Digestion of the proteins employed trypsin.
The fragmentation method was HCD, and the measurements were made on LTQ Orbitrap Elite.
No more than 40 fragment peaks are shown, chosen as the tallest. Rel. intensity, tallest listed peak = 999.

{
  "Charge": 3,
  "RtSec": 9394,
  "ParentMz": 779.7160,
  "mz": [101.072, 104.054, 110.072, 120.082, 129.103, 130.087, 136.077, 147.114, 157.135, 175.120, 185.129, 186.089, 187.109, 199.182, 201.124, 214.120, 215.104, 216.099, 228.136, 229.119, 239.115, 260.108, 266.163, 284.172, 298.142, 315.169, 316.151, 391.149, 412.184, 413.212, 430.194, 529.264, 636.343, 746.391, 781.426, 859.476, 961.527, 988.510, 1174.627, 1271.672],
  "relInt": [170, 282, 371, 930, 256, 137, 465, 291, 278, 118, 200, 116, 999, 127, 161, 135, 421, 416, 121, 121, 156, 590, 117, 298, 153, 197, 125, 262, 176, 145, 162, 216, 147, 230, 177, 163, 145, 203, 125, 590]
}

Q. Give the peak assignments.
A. immonium Q 101.07, immonium M 104.05, immonium H 110.07, immonium F 120.08, y1-H2O 129.10, y1-NH3 130.09, immonium Y 136.08, y1 147.11, internal IA-CO 157.14, internal IA 185.13, a2 187.11, internal VT 201.12, internal NV 214.12, b2 215.10, internal TN 216.10, internal VE 229.12, internal MQ 260.11, y2-H2O 266.16, y2 284.17, b3-H2O 298.14, internal VTN 315.17, b3 316.15, internal MQM 391.15, b4-H2O 412.18, b4 430.19, b5 529.26, y11^2 636.34, y6 746.39, y7 859.48, y8 988.51, y10 1174.63, y11 1271.67

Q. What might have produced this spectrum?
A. DVTNVMQMFPSVEIADYIHK
Confidence in the match: 0.99
Alternatives: none

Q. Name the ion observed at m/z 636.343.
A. The signal at m/z 636.343 corresponds to y11^2, namely the last 11 residues (PSVEIADYIHK), charge 2+.

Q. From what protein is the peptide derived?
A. ATP-dependent RNA helicase MSS116, mitochondrial (MSS116, Q5APM7), residues 424 to 443.

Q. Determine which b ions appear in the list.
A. b2, b3, b4 and b5.

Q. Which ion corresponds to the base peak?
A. Ion a2 is the peak at m/z 187.109: the first 2 residues (DV), charge 1+, minus CO.